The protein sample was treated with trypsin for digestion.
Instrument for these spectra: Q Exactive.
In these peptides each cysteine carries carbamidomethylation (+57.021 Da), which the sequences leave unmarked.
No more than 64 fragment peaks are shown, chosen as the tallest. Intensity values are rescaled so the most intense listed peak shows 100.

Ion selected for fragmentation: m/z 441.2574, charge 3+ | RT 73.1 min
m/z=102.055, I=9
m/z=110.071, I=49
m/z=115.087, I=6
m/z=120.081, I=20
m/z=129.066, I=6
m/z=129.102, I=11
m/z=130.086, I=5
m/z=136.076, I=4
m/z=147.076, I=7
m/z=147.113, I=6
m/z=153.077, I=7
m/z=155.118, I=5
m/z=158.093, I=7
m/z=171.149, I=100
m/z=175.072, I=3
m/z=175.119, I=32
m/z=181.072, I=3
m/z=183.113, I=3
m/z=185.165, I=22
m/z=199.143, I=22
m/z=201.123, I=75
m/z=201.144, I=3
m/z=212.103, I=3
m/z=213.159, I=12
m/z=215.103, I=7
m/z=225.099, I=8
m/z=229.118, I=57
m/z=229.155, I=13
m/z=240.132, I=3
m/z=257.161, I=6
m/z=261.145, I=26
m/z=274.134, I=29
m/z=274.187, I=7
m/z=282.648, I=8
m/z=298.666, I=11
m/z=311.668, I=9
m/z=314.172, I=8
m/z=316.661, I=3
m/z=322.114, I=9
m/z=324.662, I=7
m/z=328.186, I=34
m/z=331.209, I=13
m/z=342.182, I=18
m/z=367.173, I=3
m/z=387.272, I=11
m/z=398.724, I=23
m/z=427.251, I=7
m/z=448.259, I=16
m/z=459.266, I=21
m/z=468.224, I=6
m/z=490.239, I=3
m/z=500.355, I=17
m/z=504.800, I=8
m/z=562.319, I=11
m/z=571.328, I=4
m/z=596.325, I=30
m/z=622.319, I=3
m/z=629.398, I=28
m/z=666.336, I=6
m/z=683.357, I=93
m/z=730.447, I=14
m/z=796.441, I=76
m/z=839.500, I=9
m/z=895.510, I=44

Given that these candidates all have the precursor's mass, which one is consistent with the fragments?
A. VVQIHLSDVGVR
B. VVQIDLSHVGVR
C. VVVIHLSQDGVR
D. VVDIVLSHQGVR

Best fit: D
Matched ions (b and y): 5 for A, 5 for B, 5 for C and 17 for D.

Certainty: 0.99
Fragment matches: 171.149 a2+, 683.357 y6+, 796.441 y7+, 201.123 int LS, 229.118 int DI, 110.071 imm(H), 895.510 y8+, 328.186 int VDI, 175.119 y1+, 596.325 y5+, 398.724 y7++, 199.143 b2+, 185.165 int IV-CO, 459.266 y4+, 342.182 y6++, 448.259 y8++, 331.209 y3+, 213.159 int IV, 298.666 y5++, 562.319 y10++, 314.172 b3+, 225.099 int SH, 504.800 y9++, 274.187 y2+, 427.251 b4+, 158.093 y1-NH3+, 215.103 int VD, 257.161 y2-NH3+, 666.336 y6-NH3+, 183.113 int LS-H2O